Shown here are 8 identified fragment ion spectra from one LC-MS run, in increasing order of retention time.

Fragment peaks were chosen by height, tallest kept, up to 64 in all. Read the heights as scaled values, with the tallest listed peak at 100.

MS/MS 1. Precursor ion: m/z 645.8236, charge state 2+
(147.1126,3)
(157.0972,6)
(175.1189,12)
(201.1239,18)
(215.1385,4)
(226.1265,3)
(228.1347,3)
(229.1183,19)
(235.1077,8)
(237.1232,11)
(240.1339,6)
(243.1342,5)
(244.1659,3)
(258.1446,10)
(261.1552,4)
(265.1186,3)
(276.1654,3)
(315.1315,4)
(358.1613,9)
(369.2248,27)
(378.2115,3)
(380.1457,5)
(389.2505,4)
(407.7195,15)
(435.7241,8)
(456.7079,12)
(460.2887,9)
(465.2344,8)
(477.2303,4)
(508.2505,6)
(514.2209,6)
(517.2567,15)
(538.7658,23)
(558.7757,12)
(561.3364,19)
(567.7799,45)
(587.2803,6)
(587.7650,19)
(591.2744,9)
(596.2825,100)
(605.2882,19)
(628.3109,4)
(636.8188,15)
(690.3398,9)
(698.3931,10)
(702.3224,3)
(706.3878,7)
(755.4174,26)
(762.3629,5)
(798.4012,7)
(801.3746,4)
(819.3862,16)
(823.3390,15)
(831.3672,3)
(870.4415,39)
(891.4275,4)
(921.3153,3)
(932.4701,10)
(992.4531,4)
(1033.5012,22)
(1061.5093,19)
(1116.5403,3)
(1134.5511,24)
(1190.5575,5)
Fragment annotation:
- 147.1126: y1+ +K
- 261.1552: y2+ +N
- 477.2303: y4+ +TD
- 591.2744: y5+ +N
- 690.3398: y6+ +V
- 819.3862: y7+ +E
- 932.4701: y8+ +I
- 1061.5093: y9+ +E
- 1190.5575: y10+ +E
- 229.1183: b2+ +VE
- 358.1613: b3+ +E
- 801.3746: y7-H2O+
- 201.1239: a2+
Sequence: VEEIEVNTDNK as its M+1 isotope (prob. 0.90)
Modifications: none
Formula: C53H88N14O23
Order not fixed by the main ion series: T8-D9

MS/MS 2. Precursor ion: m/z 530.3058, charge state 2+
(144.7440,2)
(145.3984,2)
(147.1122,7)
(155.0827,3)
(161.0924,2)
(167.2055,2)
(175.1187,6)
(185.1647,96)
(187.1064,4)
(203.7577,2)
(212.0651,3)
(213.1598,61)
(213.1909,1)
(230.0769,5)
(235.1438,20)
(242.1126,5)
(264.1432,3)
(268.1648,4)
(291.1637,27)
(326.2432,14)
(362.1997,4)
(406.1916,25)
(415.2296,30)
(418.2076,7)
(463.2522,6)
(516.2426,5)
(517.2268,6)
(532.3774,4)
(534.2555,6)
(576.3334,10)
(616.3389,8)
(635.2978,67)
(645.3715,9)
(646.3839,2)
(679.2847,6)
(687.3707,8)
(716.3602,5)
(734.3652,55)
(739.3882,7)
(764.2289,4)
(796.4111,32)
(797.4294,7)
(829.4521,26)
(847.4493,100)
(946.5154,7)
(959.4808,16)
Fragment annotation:
- 147.1122: y1+ +K
- 291.1637: y3+ +SG
- 406.1916: y4+ +N[Deamidated]
- 534.2555: y5+ +Q
- 635.2978: y6+ +T
- 734.3652: y7+ +V
- 847.4493: y8+ +I
- 946.5154: y9+ +V
- 213.1598: b2+ +LV
- 326.2432: b3+ +I
- 187.1064: y2-NH3+
- 516.2426: y5-H2O+
- 517.2268: y5-NH3+
- 716.3602: y7-H2O+
- 185.1647: a2+
Sequence: LVIVTQN[Deamidated]SGK (prob. 0.99)
Modifications: deamidation on N7
Formula: C46H82N12O16
Order not fixed by the main ion series: S8-G9

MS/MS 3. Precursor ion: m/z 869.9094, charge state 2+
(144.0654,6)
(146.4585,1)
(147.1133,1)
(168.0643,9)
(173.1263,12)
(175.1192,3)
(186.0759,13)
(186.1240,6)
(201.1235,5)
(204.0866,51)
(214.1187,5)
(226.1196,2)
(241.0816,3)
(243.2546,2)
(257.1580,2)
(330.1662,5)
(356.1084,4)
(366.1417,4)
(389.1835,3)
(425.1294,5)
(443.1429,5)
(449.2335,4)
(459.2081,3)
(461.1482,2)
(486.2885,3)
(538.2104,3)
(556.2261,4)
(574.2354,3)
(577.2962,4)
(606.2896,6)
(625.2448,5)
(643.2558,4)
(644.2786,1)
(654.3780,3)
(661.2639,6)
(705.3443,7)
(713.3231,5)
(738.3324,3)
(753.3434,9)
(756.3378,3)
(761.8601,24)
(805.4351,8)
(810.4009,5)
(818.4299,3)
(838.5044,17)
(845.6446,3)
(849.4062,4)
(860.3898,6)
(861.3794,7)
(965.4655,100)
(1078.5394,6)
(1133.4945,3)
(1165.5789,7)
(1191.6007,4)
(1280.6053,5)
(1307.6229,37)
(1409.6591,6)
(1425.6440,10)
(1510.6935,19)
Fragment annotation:
- 147.1133: y1+ +K
- 449.2335: y5+
- 577.2962: y6+ +Q
- 705.3443: y7+ +Q
- 965.4655: y9+ +PY
- 1078.5394: y10+ +I
- 1165.5789: y11+ +S
- 1280.6053: y12+ +D
- 1409.6591: y13+ +E
- 201.1235: b2+ +TV
- 330.1662: b3+ +E
- 459.2081: b4+ +E
- 574.2354: b5+ +D
- 661.2639: b6+ +S
- 556.2261: b5-H2O+
- 643.2558: b6-H2O+
- 756.3378: b7-H2O+
- 173.1263: a2+
- 389.1835: internal PYQ
- 461.1482: internal EEDS
Sequence: TVEEDSIPYQQGASSK (prob. 0.99)
Modifications: none
Formula: C73H115N19O30
Order not fixed by the main ion series: T1-V2, P8-Y9, G12-S15

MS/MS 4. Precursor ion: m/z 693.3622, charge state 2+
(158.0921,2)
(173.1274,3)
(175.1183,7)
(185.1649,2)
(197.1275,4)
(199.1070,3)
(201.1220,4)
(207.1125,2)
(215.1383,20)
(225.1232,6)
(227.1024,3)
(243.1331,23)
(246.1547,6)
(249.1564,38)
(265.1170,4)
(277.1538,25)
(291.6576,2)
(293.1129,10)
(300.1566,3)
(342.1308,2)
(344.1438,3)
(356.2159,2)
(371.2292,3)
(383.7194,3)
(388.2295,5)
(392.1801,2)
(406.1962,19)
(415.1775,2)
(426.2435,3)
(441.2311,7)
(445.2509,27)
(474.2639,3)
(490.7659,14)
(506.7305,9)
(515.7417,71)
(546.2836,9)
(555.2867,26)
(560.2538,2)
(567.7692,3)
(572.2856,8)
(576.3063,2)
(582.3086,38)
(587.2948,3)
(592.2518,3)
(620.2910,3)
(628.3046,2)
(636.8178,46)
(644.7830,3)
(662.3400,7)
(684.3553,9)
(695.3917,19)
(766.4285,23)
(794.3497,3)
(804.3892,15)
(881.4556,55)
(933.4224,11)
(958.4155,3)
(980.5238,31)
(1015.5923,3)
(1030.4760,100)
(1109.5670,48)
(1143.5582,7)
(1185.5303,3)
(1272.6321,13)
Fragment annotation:
- 175.1183: y1+ +R
- 388.2295: y4+ +GGV
- 445.2509: y5+ +G
- 582.3086: y6+ +H
- 291.6576: y6++
- 695.3917: y7+ +L
- 766.4285: y8+ +A
- 383.7194: y8++
- 881.4556: y9+ +D
- 441.2311: y9++
- 980.5238: y10+ +V
- 490.7659: y10++
- 1109.5670: y11+ +E
- 555.2867: y11++
- 1272.6321: y12+ +Y
- 636.8178: y12++
- 277.1538: b2+ +IY
- 406.1962: b3+ +E
- 620.2910: b5+ +VD
- 158.0921: y1-NH3+
- 546.2836: y11-H2O++
- 628.3046: y12-NH3++
- 249.1564: a2+
- 684.3553: prec-H2O++
- 265.1170: internal YE-CO
- 293.1129: internal YE
- 300.1566: internal DAL
- 344.1438: internal EVD
- 392.1801: internal YEV
Sequence: IYEVDALHGGGVR (prob. 0.99)
Modifications: none
Formula: C61H96N18O19
Order not fixed by the main ion series: G10-V12

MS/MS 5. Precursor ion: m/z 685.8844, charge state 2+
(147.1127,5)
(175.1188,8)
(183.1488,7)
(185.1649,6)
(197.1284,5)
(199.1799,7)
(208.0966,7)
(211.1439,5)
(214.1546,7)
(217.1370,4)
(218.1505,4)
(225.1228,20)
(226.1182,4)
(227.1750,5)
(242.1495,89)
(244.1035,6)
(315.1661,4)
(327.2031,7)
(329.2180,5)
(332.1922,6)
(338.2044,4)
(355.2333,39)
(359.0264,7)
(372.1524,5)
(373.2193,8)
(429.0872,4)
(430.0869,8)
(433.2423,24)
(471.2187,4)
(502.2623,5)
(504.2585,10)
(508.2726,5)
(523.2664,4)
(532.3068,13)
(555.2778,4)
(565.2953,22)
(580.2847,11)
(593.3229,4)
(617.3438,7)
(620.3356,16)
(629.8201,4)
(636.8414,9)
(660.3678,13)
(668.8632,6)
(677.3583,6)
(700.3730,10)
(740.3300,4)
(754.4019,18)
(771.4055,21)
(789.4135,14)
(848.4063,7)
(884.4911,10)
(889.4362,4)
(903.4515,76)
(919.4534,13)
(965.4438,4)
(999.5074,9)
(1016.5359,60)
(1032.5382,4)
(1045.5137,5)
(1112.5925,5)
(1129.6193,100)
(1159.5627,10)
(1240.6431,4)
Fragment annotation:
- 147.1127: y1+ +K
- 218.1505: y2+ +A
- 332.1922: y3+ +N
- 433.2423: y4+ +T
- 532.3068: y5+ +V
- 660.3678: y6+ +Q
- 789.4135: y7+ +E
- 903.4515: y8+ +N
- 1016.5359: y9+ +I
- 1129.6193: y10+ +L
- 242.1495: b2+ +LQ
- 355.2333: b3+ +L
- 315.1661: y3-NH3+
- 771.4055: y7-H2O+
- 999.5074: y9-NH3+
- 1112.5925: y10-NH3+
- 1240.6431: y11-NH3+
- 620.3356: y11-H2O++
- 225.1228: b2-NH3+
- 338.2044: b3-NH3+
- 214.1546: a2+
- 199.1799: internal LI-CO
- 227.1750: internal LI
- 372.1524: internal NEQ
- 471.2187: internal NEQV
Sequence: LQLINEQVTNAK (prob. 0.99)
Modifications: none
Formula: C59H103N17O20
Order not fixed by the main ion series: L1-Q2

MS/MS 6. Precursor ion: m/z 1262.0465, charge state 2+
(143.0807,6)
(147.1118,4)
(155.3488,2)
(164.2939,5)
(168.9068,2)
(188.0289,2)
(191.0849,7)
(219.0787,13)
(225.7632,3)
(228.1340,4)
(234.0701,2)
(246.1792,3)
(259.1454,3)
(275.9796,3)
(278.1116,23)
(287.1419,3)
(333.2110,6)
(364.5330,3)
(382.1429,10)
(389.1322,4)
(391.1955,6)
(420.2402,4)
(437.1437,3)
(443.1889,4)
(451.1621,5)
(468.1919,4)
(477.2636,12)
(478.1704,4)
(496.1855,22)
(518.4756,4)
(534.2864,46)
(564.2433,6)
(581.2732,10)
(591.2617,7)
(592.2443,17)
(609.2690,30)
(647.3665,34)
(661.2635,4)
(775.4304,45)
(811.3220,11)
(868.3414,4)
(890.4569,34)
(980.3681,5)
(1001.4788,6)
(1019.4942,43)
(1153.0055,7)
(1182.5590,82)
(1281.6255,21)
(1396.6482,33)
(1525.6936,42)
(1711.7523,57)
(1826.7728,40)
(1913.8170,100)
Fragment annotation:
- 147.1118: y1+ +K
- 246.1792: y2+ +V
- 333.2110: y3+ +S
- 420.2402: y4+ +S
- 477.2636: y5+ +G
- 534.2864: y6+ +G
- 647.3665: y7+ +L
- 775.4304: y9+ +GA
- 890.4569: y10+ +D
- 1019.4942: y11+ +E
- 1182.5590: y12+ +Y
- 1281.6255: y13+ +V
- 1396.6482: y14+ +D
- 1525.6936: y15+ +E
- 1711.7523: y17+ +GE
- 1826.7728: y18+ +D
- 1913.8170: y19+ +S
- 219.0787: b2+ +SM
- 382.1429: b3+ +Y
- 496.1855: b4+ +N
- 609.2690: b5+ +L
- 811.3220: b7+ +SD
- 868.3414: b8+ +G
- 1001.4788: y11-H2O+
- 478.1704: b4-H2O+
- 591.2617: b5-H2O+
- 592.2443: b5-NH3+
- 980.3681: b9-NH3+
- 191.0849: a2+
- 468.1919: a4+
- 581.2732: a5+
- 228.1340: internal NL
- 278.1116: internal YN
- 391.1955: internal YNL
Sequence: SMYNLSDGEEDVYEDGALGGSSVK as its M+1 isotope (prob. 0.99)
Modifications: none
Formula: C105H160N26O44S
Order not fixed by the main ion series: S1-M2, G16-A17

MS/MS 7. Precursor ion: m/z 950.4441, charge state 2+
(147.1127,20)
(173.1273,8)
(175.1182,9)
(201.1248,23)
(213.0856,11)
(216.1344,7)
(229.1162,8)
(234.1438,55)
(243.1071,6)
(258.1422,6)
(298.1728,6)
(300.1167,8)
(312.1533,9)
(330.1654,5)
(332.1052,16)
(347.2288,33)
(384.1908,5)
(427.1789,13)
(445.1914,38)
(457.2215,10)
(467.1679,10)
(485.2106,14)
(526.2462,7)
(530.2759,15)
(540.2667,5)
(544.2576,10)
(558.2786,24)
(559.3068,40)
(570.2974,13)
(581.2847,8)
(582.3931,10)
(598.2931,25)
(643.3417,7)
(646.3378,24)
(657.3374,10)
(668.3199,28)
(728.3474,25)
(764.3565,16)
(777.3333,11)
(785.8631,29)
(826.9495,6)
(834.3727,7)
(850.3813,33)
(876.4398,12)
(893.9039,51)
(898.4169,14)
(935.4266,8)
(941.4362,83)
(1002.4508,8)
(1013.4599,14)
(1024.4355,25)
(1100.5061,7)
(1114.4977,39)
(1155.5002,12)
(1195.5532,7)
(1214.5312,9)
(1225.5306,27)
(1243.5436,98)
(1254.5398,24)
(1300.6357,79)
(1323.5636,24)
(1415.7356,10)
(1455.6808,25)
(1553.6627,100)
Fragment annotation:
- 147.1127: y1+ +K
- 234.1438: y2+ +S
- 347.2288: y3+ +I
- 559.3068: y5+ +PD
- 646.3378: y6+ +S
- 876.4398: y8+ +MV
- 1013.4599: y9+ +D[Cation:Na]
- 1114.4977: y10+ +T
- 1243.5436: y11+ +E
- 1455.6808: y13+ +LV
- 728.3474: y13++
- 785.8631: y14++ +D
- 850.3813: y15++ +E
- 893.9039: y16++ +S
- 201.1248: b2+ +LS
- 330.1654: b3+ +E
- 445.1914: b4+ +D
- 558.2786: b5+ +L
- 657.3374: b6+ +V
- 1024.4355: b9+ +ETD[Cation:Na]
- 1155.5002: b10+ +M
- 1254.5398: b11+ +V
- 1553.6627: b14+ +SPD
- 216.1344: y2-H2O+
- 1225.5306: y11-H2O+
- 312.1533: b3-H2O+
- 427.1789: b4-H2O+
- 540.2667: b5-H2O+
- 1323.5636: b12-H2O+
- 173.1273: a2+
- 530.2759: a5+
- 941.4362: prec-H2O++
- 213.0856: internal PD
- 229.1162: internal DL
- 300.1167: internal SPD
- 332.1052: internal SED
Sequence: LSEDLVETDMVSPDISK + a sodium ion in place of a proton (+21.982 Da) (site open) (prob. 0.90)

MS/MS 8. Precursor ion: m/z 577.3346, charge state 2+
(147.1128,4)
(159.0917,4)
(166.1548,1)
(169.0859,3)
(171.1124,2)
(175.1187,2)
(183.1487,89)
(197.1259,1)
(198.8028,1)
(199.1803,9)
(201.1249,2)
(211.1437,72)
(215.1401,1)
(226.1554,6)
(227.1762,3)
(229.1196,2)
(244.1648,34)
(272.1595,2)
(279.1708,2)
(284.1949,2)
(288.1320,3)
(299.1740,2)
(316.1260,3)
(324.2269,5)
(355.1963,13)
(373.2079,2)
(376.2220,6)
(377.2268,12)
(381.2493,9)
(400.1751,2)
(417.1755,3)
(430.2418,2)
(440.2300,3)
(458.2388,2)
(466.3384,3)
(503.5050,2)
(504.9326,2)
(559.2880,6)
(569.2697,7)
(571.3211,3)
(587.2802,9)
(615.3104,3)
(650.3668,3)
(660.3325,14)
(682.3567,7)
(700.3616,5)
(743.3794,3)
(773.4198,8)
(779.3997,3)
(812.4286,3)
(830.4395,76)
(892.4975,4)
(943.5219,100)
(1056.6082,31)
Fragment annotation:
- 147.1128: y1+ +K
- 244.1648: y2+ +P
- 373.2079: y3+ +E
- 559.2880: y4+ +W
- 660.3325: y5+ +T
- 773.4198: y6+ +L
- 830.4395: y7+ +G
- 943.5219: y8+ +I
- 1056.6082: y9+ +L
- 211.1437: b2+ +PL
- 324.2269: b3+ +I
- 381.2493: b4+ +G
- 226.1554: y2-H2O+
- 355.1963: y3-H2O+
- 812.4286: y7-H2O+
- 892.4975: b8-H2O+
- 183.1487: a2+
- 171.1124: internal IG
- 199.1803: internal LI-CO
- 215.1401: internal LT
- 227.1762: internal LI
- 272.1595: internal GLT
- 284.1949: internal LIG
- 288.1320: internal TW
- 316.1260: internal WE
- 417.1755: internal TWE
- 458.2388: internal GLTW
- 159.0917: immonium W
Sequence: PLIGLTWEPK (prob. 0.99)
Modifications: none
Formula: C56H88N12O14
Order not fixed by the main ion series: none

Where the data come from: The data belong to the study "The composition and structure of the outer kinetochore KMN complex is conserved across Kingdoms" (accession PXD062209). Derived from Arabidopsis thaliana. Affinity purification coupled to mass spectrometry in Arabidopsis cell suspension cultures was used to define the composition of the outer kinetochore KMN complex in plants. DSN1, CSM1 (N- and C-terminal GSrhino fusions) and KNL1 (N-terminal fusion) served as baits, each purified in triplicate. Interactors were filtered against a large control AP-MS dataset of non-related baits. Sample details: material: cell suspension culture; extract: GSrhino affinity purification, on-bead digest. The enzyme used for digestion was trypsin. Instrument | Q Exactive.